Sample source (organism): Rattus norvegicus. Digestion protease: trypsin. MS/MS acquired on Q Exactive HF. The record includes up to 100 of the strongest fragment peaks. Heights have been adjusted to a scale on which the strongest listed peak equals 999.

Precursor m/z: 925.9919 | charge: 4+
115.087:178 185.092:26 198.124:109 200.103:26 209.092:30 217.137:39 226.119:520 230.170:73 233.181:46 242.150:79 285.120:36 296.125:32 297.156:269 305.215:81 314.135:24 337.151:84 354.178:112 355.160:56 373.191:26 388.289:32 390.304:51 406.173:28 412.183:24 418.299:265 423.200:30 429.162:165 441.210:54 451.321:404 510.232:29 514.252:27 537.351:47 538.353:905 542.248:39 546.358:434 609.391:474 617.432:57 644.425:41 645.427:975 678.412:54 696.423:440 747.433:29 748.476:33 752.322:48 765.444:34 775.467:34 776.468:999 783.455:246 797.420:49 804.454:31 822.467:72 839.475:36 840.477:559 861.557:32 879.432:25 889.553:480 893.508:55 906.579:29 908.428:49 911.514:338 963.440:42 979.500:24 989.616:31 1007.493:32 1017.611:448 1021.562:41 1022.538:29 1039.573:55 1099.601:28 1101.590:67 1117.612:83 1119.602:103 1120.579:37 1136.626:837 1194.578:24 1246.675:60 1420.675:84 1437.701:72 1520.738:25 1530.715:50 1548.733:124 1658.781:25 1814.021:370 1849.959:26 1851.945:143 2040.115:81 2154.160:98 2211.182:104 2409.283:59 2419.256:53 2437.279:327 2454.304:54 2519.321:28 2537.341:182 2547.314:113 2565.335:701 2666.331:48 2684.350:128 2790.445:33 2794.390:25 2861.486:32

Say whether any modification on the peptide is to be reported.
Yes, list a TMTpro tag on the N-terminus and a TMTpro tag on K29.

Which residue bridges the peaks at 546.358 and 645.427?
A residue mass of 99.068, that of valine (V), matches the observed gap of 99.069.

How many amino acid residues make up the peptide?
It contains 29 residues.

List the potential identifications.
* [TMTpro]-LQVMIQPSEDIVRPENGPEQPQAGSSASK[TMTpro] (prob. 99%)

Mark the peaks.
* 451.321 = y1
* 538.353 = y2
* 609.391 = y3
* 696.423 = y4
* 783.455 = y5
* 840.477 = y6
* 911.514 = y7
* 1039.573 = y8
* 1136.626 = y9
* 2684.350 = y23
* 418.299 = b1
* 546.358 = b2
* 645.427 = b3
* 776.468 = b4
* 889.553 = b5
* 1017.611 = b6
* 1814.021 = b13
* 2040.115 = b15
* 2154.160 = b16
* 2211.182 = b17
* 2437.279 = b19
* 2565.335 = b20
* 2790.445 = b22
* 2861.486 = b23
* 678.412 = y4-H2O
* 765.444 = y5-H2O
* 822.467 = y6-H2O
* 893.508 = y7-H2O
* 1021.562 = y8-H2O
* 1119.602 = y9-NH3
* 1246.675 = y10-H2O
* 2666.331 = y23-H2O
* 2794.390 = y24-H2O
* 2419.256 = b19-H2O
* 2547.314 = b20-H2O
* 390.304 = a1
* 617.432 = a3
* 748.476 = a4
* 861.557 = a5
* 989.616 = a6
* 2409.283 = a19
* 2537.341 = a20
* 185.092 = int(PS)
* 198.124 = int(QP-CO)
* 200.103 = int(QA)
* 226.119 = int(QP)
* 242.150 = int(IQ)
* 296.125 = int(PSE-H2O)
* 297.156 = int(PQA)
* 314.135 = int(PSE)
* 337.151 = int(PEQ-H2O)
* 354.178 = int(QPQ)
* 355.160 = int(PEQ)
* 373.191 = int(MIQ)
* 412.183 = int(GPEQ)
* 429.162 = int(PSED)
* 441.210 = int(PQAGS)
* 542.248 = int(PSEDI)
* 305.215 = whole tag

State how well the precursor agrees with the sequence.
From the calculated m/z, 925.9920, an error of -0.1 ppm follows.

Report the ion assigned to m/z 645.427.
m/z: 645.427 | Ion: b3 | Description: the first 3 residues (LQV), charge 1+